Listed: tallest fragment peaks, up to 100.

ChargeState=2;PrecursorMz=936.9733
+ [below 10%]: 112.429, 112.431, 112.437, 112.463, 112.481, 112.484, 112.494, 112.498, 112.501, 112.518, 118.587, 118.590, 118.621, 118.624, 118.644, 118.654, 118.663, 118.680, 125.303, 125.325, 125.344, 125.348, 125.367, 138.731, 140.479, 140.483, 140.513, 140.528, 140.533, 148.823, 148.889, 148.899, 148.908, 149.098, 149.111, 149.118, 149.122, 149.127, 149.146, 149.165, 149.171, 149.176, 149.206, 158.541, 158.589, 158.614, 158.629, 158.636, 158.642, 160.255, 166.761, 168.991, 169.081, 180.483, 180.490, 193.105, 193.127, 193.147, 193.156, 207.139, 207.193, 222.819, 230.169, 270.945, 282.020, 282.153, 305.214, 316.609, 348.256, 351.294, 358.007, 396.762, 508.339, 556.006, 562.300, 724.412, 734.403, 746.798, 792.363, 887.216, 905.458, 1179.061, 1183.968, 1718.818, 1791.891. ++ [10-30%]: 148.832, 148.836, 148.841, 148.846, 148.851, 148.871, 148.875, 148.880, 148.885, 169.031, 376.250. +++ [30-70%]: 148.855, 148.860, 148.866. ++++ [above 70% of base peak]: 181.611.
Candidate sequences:
1) (tmtpro)-AQTEGNEDSEGK(tmtpro) (prob. 90%)
Calculated monoisotopic mass: 1871.9358 Da
Precursor mass error: -2.0 ppm
Share of listed intensity explained: 6%
Protein match: StAR-related lipid transfer protein 7, mitochondrial (STARD7, Q9NQZ5)
Organism: Homo sapiens
Order taken from the database: Q2-E4, G5-N6, E7-D8, S9-E10, G11-K12
Marked peaks:
508.339: y2 +GK(tmtpro)
724.412: y4 +SE
376.250: b1 +(tmtpro)-A
734.403: b4 +QTE
905.458: b6 +GN
348.256: a1
305.214: intact tag

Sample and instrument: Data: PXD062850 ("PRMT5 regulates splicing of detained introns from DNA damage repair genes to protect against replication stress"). Species: Homo sapiens. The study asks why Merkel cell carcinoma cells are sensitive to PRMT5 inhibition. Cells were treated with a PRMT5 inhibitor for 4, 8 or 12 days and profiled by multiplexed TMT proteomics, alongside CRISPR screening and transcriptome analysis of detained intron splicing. Sample details: material: Merkel cell carcinoma cells. The sample was digested using trypsin. Fragmentation was carried out by HCD, with Orbitrap Eclipse as the instrument.